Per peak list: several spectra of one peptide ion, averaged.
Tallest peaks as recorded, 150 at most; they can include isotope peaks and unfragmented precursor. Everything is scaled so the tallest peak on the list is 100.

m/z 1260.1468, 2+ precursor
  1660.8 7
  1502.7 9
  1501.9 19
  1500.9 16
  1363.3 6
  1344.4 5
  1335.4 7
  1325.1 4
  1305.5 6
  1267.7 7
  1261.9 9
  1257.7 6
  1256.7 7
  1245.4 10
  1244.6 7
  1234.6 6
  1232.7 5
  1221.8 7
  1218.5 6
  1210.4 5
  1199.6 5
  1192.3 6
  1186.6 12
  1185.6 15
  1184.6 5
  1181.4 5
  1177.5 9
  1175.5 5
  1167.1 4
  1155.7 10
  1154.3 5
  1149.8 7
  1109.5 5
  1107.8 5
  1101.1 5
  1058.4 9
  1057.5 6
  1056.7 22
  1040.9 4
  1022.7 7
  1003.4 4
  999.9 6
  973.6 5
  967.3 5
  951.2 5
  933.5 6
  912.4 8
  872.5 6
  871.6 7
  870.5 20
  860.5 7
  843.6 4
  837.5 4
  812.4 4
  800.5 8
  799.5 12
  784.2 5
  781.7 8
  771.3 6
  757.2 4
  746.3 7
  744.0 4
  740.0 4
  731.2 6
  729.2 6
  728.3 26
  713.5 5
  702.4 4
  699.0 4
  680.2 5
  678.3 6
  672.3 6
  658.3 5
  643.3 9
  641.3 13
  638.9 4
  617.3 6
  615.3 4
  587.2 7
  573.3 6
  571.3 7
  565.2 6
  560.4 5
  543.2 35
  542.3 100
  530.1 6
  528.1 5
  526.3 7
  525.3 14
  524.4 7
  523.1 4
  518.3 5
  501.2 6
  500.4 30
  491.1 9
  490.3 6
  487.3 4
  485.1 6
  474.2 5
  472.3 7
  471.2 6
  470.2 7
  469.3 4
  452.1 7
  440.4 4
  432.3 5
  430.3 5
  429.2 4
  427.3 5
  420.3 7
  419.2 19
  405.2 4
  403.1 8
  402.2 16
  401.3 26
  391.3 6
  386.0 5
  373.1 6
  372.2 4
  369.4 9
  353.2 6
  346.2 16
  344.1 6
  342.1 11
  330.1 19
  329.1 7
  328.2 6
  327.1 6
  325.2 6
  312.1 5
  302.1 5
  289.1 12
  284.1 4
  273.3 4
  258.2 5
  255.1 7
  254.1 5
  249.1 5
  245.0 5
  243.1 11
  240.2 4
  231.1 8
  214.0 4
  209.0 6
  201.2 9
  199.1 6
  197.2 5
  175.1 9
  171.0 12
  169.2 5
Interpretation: AVFTVVNQC(cam)PFTVWAASVPVGGGR
Assignment confidence: 99%
Alternative assignments: nothing close
Mods: carbamidomethylation on C9; Calculated monoisotopic mass: 2518.2791 Da; Share of listed intensity explained: 38%
Annotated peaks: y_1 = 175.1 | y_3 = 289.1 | y_4 = 346.2 | y_6 = 542.3 | y_7 = 641.3 | y_8 = 728.3 | y_9 = 799.5 | y_10 = 870.5 | y_11 = 1056.7 | y_12 = 1155.7 | y_13 = 1256.7 | y_15 = 1500.9 | y_16 = 1660.8 | b_4 = 419.2 | b_5 = 518.3 | b_6 = 617.3 | y_4-H2O = 328.2 | y_6-NH3 = 525.3 | b_4-H2O = 401.3 | b_5-H2O = 500.4 | b_7-H2O = 713.5 | a_4 = 391.3 | a_5 = 490.3 | b_4+i = 420.3 | b_5-H2O+i = 501.2 | y_6+i = 543.2 | y_8+i = 729.2 | y_10+i = 871.6 | y_11+i = 1057.5 | y_13+i = 1257.7

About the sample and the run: This one is from Zea mays. Method used for fragmentation: HCD. Expect fragment mass errors of up to 0.5 m/z.